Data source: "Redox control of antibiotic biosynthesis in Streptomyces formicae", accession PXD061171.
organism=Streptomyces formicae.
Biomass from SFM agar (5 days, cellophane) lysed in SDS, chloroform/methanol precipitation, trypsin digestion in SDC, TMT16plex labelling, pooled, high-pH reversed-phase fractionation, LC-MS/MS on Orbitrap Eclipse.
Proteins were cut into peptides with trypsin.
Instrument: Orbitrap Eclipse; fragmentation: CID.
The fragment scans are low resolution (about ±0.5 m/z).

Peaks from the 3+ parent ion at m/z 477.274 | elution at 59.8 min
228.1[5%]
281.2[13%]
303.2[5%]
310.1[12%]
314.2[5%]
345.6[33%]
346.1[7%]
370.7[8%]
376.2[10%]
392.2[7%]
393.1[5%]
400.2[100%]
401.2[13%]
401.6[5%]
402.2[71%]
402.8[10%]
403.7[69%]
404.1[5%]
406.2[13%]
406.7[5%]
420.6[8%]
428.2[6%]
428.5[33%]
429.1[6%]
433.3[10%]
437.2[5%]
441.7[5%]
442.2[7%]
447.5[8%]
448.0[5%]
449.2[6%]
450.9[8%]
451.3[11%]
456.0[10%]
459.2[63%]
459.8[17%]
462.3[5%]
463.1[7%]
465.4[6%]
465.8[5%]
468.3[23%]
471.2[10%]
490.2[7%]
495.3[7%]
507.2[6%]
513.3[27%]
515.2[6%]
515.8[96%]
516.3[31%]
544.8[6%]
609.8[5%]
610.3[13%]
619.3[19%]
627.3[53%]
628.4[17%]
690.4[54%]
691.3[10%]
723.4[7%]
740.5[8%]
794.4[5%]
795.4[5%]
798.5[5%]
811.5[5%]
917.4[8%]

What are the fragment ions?
* 400.2 = y4
* 515.8 = b7²⁺
* 402.2 = b5²⁺
* 459.2 = b6²⁺
* 690.4 = b4
* 627.3 = y6
* 345.6 = b4²⁺
* 513.3 = y5
* 619.3 = b3
* 610.3 = y6-NH3
* 401.2 = y4 M+1
* 406.2 = y8²⁺
* 310.1 = b3²⁺
* 691.3 = b4 M+1
* 917.4 = b6
* 370.7 = y7²⁺
* 740.5 = y7
* 490.2 = b2
* 723.4 = y7-NH3
* 228.1 = y2-H2O
* 314.2 = y6²⁺
* 303.2 = y3
* 811.5 = y8

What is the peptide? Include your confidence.
[+304.2071]-NAEALNLPGAR, 99%